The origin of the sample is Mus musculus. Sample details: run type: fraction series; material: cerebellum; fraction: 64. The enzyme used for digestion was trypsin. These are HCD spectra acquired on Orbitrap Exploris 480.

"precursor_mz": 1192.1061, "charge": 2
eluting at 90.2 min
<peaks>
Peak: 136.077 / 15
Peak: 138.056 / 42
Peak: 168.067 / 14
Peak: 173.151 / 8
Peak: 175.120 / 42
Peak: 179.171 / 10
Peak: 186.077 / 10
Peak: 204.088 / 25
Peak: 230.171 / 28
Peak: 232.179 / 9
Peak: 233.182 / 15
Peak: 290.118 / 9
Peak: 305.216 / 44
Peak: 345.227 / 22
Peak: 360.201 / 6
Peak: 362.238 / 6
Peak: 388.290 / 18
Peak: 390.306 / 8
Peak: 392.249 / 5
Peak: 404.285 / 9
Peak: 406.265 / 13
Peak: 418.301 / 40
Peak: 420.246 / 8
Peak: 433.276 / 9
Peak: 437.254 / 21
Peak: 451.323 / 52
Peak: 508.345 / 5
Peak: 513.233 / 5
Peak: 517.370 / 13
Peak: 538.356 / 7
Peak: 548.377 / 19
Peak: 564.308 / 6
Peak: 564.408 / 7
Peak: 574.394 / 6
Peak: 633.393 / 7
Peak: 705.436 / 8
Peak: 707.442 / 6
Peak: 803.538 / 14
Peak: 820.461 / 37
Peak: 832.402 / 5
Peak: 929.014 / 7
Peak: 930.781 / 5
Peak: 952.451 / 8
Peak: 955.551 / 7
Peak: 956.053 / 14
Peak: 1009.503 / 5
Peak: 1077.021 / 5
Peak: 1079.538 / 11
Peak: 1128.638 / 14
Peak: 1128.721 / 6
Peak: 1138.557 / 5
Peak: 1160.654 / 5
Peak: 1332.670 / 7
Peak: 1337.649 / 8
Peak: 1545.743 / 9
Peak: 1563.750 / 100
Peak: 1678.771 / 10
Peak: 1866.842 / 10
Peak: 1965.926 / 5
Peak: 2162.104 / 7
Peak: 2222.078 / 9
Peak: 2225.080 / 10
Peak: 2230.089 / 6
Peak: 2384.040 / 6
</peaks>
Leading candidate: (tmtpro)-LVGMDPEQASVANQSDYVR - confident, 99%
Molecular formula: C95[13C]7H164N26[15N]2O35S | Monoisotopic mass: 2382.1810 Da | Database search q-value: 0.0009 | Observed mass: 2382.198 Da
Peaks accounted for: 136.077 = imm. Y, 175.120 = y1, 305.216 = cleaved tag, 390.306 = a1, 418.301 = b1, 437.254 = y3, 513.233 = internal PEQAS, 517.370 = b2, 574.394 = b3, 705.436 = b4, 820.461 = b5, 952.451 = y8, 1138.557 = y10, 1337.649 = y12, 1545.743 = y14-H2O, 1563.750 = y14, 1678.771 = y15, 1866.842 = y17, 1965.926 = y18